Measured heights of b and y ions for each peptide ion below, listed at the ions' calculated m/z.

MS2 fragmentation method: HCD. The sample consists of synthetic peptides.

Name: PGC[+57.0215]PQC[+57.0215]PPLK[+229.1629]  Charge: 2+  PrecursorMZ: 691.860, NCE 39
155.081 10 b2+
315.112 46 b3+
376.276 32 y1+
412.165 4 b4+
422.252 2 y5++
489.360 8 y2+
534.807 2 y7++
540.224 7 b5+
586.413 42 y3+
683.465 100 y4+
700.254 2 b6+
843.496 16 y5+
1068.607 6 y7+
1228.638 3 y8+

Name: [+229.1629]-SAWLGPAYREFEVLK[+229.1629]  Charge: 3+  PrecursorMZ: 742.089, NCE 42
317.202 68 b1+
376.276 90 y1+
388.239 100 b2+
489.360 54 y2+
574.319 79 b3+
588.428 31 y3+
616.343 9 b9++
656.877 2 y8++
680.864 4 b10++
687.403 40 b4+
717.471 16 y4+
740.922 6 y10++
744.424 52 b5+
754.398 2 b11++
769.432 12 y11++
818.920 16 b12++
825.974 7 y12++
841.477 3 b6+
864.539 12 y5+
868.454 7 b13++
912.514 14 b7+
919.014 6 y13++
924.996 3 b14++
954.533 3 y14++
993.582 11 y6+
1075.577 4 b8+
1537.858 3 y11+

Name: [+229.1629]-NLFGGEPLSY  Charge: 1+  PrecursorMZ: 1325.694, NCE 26
344.213 5 b1+
457.297 12 b2+
479.250 5 y4+
604.366 22 b3+
661.387 10 b4+
718.409 10 b5+
847.451 100 b6+
869.404 2 y8+
944.504 5 b7+
982.488 2 y9+
1057.588 20 b8+
1144.620 16 b9+

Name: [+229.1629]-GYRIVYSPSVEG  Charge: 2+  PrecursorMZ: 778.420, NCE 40
205.082 12 y2+
287.192 10 b1+
304.150 7 y3+
391.182 2 y4+
450.255 12 b2+
488.235 14 y5+
491.290 26 b6++
534.806 56 b7++
583.332 28 b8++
606.356 21 b3+
626.848 100 b9++
676.382 13 b10++
719.440 7 b4+
740.904 8 b11++
818.509 12 b5+
981.572 12 b6+
1068.604 24 b7+
1165.657 3 b8+
1252.689 21 b9+
1269.647 2 y11+